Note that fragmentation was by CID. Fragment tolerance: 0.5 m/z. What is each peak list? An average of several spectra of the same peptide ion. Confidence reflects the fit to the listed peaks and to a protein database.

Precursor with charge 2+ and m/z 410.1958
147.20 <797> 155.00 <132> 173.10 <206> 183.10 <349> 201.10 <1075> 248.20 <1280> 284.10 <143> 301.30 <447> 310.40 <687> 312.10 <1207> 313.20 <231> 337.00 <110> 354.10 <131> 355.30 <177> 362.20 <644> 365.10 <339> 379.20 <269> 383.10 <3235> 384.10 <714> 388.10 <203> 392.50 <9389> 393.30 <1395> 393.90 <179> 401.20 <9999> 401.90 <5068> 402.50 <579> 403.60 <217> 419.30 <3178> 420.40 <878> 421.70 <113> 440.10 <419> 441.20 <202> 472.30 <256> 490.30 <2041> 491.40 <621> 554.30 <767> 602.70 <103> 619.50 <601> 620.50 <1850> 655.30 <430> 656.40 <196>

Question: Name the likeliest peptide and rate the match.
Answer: {"EAEAGNTK": 0.99}

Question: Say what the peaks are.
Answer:
* 147.20 = y1
* 173.10 = a2
* 183.10 = b2-H2O
* 201.10 = b2
* 248.20 = y2
* 312.10 = b3-H2O
* 362.20 = y3
* 383.10 = b4-H2O
* 384.10 = b4-H2O 13C
* 419.30 = y4
* 420.40 = y4 13C
* 472.30 = y5-H2O
* 490.30 = y5
* 491.40 = y5 13C
* 554.30 = b6-H2O
* 655.30 = b7-H2O